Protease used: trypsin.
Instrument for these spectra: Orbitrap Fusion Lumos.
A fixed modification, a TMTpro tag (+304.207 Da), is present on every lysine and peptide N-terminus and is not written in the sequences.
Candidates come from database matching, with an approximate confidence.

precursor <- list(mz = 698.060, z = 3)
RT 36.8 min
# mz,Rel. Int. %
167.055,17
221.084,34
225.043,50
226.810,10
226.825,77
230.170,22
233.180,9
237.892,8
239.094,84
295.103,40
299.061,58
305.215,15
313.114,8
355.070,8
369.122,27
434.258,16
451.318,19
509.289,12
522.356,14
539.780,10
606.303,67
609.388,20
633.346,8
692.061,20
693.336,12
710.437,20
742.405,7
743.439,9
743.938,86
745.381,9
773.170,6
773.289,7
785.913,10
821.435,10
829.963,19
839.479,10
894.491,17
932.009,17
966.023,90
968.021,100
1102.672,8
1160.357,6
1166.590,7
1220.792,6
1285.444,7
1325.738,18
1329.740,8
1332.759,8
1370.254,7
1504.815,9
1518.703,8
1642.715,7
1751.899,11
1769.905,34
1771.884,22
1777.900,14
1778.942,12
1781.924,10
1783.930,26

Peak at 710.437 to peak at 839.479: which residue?
The gap comes to 129.042. The residue that fits is glutamate (E), residue mass 129.043.

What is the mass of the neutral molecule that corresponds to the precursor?
2091.158 Da, from (m/z − 1.00728) × 3.

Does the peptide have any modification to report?
Yes, the peptide bears deamidation on N3.

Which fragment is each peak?
451.318: y(1); 522.356: y(2); 609.388: y(3); 710.437: y(4); 839.479: y(5); 743.938: y(9)++; 829.963: y(11)++; 434.258: b(1); 606.303: b(3); 693.336: b(4); 742.405: b(9)++; 785.913: b(10)++; 821.435: b(11)++; 692.061: precursor-H2O+++; 305.215: tag ion

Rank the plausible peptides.
EGN(+0.98)SAGKETSAK (prob. 98%)